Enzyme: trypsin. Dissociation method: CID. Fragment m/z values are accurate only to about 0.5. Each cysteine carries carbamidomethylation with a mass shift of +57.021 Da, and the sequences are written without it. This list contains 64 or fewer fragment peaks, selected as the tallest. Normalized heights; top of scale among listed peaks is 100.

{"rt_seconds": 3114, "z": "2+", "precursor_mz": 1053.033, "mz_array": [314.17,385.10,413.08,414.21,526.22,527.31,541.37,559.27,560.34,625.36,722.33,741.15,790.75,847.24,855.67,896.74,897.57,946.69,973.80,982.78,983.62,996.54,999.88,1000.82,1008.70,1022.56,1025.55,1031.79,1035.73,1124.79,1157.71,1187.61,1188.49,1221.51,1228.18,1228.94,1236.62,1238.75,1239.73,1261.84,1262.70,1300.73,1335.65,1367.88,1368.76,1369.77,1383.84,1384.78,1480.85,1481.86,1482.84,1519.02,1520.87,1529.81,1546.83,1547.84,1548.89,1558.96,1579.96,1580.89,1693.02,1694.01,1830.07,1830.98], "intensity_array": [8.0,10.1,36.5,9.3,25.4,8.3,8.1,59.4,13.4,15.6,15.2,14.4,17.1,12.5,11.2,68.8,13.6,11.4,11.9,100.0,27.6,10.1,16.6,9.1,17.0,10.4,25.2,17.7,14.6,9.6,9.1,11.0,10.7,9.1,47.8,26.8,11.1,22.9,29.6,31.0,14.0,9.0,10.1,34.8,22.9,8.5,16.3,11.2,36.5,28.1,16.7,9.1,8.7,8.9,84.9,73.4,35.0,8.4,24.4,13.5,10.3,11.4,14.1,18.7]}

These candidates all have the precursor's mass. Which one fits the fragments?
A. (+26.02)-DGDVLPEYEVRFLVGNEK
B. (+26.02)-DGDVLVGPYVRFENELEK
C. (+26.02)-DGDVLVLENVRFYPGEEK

It's C: (+26.02)-DGDVLVLENVRFYPGEEK.

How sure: high
Fragment matches: [(314.17, "b3"), (385.10, "a4"), (413.08, "b4"), (414.21, "b4 13C"), (526.22, "b5"), (527.31, "b5 13C"), (541.37, "y5-H2O"), (559.27, "y5"), (560.34, "y5 13C"), (625.36, "b6"), (722.33, "y6"), (741.15, "y12++"), (790.75, "y13++"), (847.24, "y14++"), (896.74, "y15++"), (982.78, "y17++"), (1025.55, "y8"), (1124.79, "y9"), (1236.62, "b11"), (1238.75, "y10"), (1367.88, "y11"), (1368.76, "y11 13C"), (1383.84, "b12"), (1384.78, "b12 13C"), (1480.85, "y12"), (1481.86, "y12 13C"), (1529.81, "b13-NH3"), (1546.83, "b13"), (1547.84, "b13 13C"), (1579.96, "y13"), (1580.89, "y13 13C"), (1693.02, "y14"), (1694.01, "y14 13C"), (1830.07, "b16"), (1830.98, "b16 13C")]